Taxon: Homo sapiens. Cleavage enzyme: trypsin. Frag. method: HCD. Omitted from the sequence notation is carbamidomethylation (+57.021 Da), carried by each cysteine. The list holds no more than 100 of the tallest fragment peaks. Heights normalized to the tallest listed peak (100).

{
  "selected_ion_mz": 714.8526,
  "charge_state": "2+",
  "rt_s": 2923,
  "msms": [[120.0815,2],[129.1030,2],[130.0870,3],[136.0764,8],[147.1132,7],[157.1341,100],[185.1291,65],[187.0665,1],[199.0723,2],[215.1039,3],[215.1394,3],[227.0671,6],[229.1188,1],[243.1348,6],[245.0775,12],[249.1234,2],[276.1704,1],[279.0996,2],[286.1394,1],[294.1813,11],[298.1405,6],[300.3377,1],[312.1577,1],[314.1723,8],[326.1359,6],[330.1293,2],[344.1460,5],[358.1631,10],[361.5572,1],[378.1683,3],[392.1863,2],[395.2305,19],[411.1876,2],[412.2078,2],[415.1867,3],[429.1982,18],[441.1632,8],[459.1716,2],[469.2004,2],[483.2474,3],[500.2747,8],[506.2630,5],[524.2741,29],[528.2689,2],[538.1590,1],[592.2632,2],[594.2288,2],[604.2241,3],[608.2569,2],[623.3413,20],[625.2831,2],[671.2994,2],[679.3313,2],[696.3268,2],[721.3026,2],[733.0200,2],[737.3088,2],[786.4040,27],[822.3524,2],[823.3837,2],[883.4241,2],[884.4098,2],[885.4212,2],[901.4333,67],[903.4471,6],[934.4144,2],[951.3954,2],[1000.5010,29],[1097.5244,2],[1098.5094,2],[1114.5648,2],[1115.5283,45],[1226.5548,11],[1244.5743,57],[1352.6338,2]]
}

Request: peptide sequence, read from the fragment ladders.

The precursor at m/z 714.8526, charge 2+, has a neutral mass of 1427.691 Da.

y series, read from the C-terminus, starting from water plus a proton (19.018):
y1 147.1132: +128.0954 = K
y2 294.1813: +147.0681 = F
y3 395.2305: +101.0492 = T
y4 524.2741: +129.0436 = maybe E
y5 623.3413: +99.0672 = V
y6 786.4040: +163.0627 = Y
y7 901.4333: +115.0293 = D
y8 1000.5010: +99.0677 = V
y9 1115.5283: +115.0273 = D
y10 1244.5743: +129.0460 = E
From the last y ion up to MH+: 184.12 = a gap, perhaps A + L/I

b series | from N-terminus | start H+ (1.007):
b2 185.1291: +184.1218 = a gap, perhaps A + L/I
b3 314.1723: +129.0432 = E
b4 429.1982: +115.0259 = D
b5 528.2689: +99.0707 = V

Partial sequence: <184.1218>EDVDYV<129.0436>TFK.

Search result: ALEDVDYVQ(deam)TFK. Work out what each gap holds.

184.1218 = AL (calculated 184.121)
129.0436 = Q(deam) (calculated 129.043)
Peptide mass: 1427.682 Da (calculated).

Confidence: confident
Marked peaks: [(157.1341, "a2+"), (901.4333, "y7+"), (185.1291, "b2+"), (1244.5743, "y10+"), (1115.5283, "y9+"), (524.2741, "y4+"), (1000.5010, "y8+"), (786.4040, "y6+"), (623.3413, "y5+"), (395.2305, "y3+"), (429.1982, "b4+"), (245.0775, "int ED"), (1226.5548, "y10-H2O+"), (294.1813, "y2+"), (358.1631, "int LED"), (314.1723, "b3+"), (500.2747, "a5+"), (136.0764, "imm Y"), (147.1132, "y1+"), (326.1359, "int EDV-H2O"), (243.1348, "int LE"), (227.0671, "int ED-H2O"), (506.2630, "y4-H2O+"), (344.1460, "int EDV"), (378.1683, "int VDY"), (215.1039, "int DV"), (130.0870, "y1-NH3+"), (215.1394, "int LE-CO"), (679.3313, "y11++"), (883.4241, "y7-H2O+"), (330.1293, "int DVD"), (625.2831, "b6-H2O+"), (411.1876, "b4-H2O+"), (129.1030, "y1-H2O+"), (528.2689, "b5+"), (279.0996, "int DY"), (1098.5094, "y9-NH3+"), (885.4212, "y7-NH3+ iso1"), (249.1234, "int TF"), (884.4098, "y7-NH3+"), (1097.5244, "y9-H2O+"), (459.1716, "int EDVD"), (120.0815, "imm F"), (229.1188, "int VQ(deam)"), (276.1704, "y2-H2O+")]